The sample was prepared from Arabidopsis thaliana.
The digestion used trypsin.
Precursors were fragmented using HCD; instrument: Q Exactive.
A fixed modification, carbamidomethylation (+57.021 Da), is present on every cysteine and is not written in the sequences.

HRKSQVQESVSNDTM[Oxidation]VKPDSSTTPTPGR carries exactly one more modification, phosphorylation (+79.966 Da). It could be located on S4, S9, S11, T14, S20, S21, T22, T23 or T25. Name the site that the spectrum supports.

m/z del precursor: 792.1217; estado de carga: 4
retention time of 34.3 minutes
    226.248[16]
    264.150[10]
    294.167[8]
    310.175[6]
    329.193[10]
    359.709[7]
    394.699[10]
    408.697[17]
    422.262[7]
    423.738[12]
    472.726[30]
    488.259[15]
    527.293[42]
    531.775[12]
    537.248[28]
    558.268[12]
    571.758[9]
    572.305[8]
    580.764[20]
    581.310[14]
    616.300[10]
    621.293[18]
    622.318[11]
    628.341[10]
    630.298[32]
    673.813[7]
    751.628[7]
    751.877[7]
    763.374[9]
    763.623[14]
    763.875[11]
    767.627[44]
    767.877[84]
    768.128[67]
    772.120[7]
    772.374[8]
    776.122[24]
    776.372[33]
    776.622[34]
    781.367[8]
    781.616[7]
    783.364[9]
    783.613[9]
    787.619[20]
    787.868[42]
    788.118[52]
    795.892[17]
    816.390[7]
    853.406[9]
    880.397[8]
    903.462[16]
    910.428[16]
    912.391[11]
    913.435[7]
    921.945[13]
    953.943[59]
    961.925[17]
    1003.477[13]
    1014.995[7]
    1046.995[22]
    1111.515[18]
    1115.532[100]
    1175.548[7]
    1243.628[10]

Evidence: b7²⁺ at 472.726, b8²⁺ at 537.248 and y20²⁺ at 1046.995. Fits S4. Does not fit S9. ion(s): b7²⁺ at 472.726, b10²⁺ at 630.298 and y18²⁺ at 953.943 | fits: S4 | does not fit: S11. Ion(s) b7²⁺ at 472.726, b10²⁺ at 630.298 and y18²⁺ at 953.943: match for S4, no match for T14. Position of the modification: S4. Written out: HRKS[Phospho]QVQESVSNDTM[Oxidation]VKPDSSTTPTPGR.

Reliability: confident
Fragment assignments: 264.150 is y5²⁺; 294.167 is b2; 310.175 is b5-H3PO4²⁺; 329.193 is y3; 359.709 is b6-H3PO4²⁺; 408.697 is b6²⁺; 422.262 is b3; 423.738 is b7-H3PO4²⁺; 472.726 is b7²⁺; 488.259 is b8-H3PO4²⁺; 527.293 is y5; 531.775 is b9-H3PO4²⁺; 537.248 is b8²⁺; 558.268 is y11²⁺; 571.758 is b9-H2O²⁺; 580.764 is b9²⁺; 581.310 is b10-H3PO4²⁺; 621.293 is b10-H2O²⁺; 622.318 is y12²⁺; 628.341 is y6; 630.298 is b10²⁺; 673.813 is b11²⁺; 767.627 is prec-H3PO4⁴⁺; 767.877 is prec-H3PO4⁴⁺ isotope; 768.128 is prec-H3PO4⁴⁺ 2nd isotope; 776.122 is prec-CH4SO⁴⁺; 776.372 is prec-CH4SO⁴⁺ isotope; 776.622 is prec-CH4SO⁴⁺ 2nd isotope; 787.619 is prec-H2O⁴⁺; 787.868 is prec-NH3⁴⁺; 788.118 is prec-NH3⁴⁺ isotope; 795.892 is y15²⁺; 816.390 is b6; 853.406 is y16²⁺; 880.397 is b23³⁺; 910.428 is y17²⁺; 912.391 is b15²⁺; 921.945 is y18-CH4SO²⁺; 953.943 is y18²⁺; 961.925 is b16²⁺; 1003.477 is y19²⁺; 1014.995 is y20-CH4SO²⁺; 1046.995 is y20²⁺; 1111.515 is y21²⁺; 1115.532 is y11; 1243.628 is y12